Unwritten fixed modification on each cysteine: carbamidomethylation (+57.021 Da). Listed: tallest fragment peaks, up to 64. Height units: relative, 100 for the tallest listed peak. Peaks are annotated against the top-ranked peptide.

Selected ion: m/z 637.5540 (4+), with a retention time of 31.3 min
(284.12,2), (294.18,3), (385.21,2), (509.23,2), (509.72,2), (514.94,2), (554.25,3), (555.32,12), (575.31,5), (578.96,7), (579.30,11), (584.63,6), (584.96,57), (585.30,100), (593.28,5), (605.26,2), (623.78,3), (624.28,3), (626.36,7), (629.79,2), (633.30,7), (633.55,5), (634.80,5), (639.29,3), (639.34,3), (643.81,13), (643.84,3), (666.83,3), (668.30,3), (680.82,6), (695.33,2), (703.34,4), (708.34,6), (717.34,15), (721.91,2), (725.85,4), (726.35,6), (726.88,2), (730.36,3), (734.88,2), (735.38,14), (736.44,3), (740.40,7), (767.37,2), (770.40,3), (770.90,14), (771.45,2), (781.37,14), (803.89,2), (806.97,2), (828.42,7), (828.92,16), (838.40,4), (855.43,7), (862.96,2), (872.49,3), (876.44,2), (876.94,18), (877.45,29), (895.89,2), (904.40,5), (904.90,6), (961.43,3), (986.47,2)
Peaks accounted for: {"y3": 385.21, "b5": 554.25, "y5": 555.32, "b11(2+)": 593.28, "y6": 626.36, "parent-NH3(4+)": 633.30, "parent-NH3(4+) isotope": 633.55, "b12-H2O(2+)": 634.80, "b12(2+)": 643.81, "b7": 668.30, "b13-H2O(2+)": 708.34, "b13(2+)": 717.34, "y7": 740.40, "b14(2+)": 781.37, "y8-NH3": 838.40, "y8": 855.43, "b16-NH3(2+)": 895.89, "b16(2+)": 904.40, "b16(2+) isotope": 904.90, "b17(2+)": 961.43, "y9": 986.47}
Best hit: H[+15.9949]SEALGGVDRFTFQMDNAGLTHK
Assignment confidence: 99%
Modified residues: oxidation on H1; Theoretical neutral mass: 2546.1972 Da; Precursor error: -4.0 ppm; Matched intensity: 26%; Order not fixed by the main ion series: H1-L5, V8-F11, G19-L20, T21-K23

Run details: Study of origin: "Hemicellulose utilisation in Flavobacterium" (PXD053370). The sample is from Flavobacterium sp. F52. Cultures harvested at mid-late growth, lysed by boiling in LDS buffer, single SDS-PAGE gel band excised, reduced/alkylated, trypsin digested; nanoLC-ESI-MS/MS on Orbitrap Fusion, 60 min gradient, 25 cm column; MaxQuant LFQ. The sample: material: whole cells; medium: minimal A medium with glucose. Proteins were subjected to digestion with trypsin. MS/MS acquired on Orbitrap Fusion.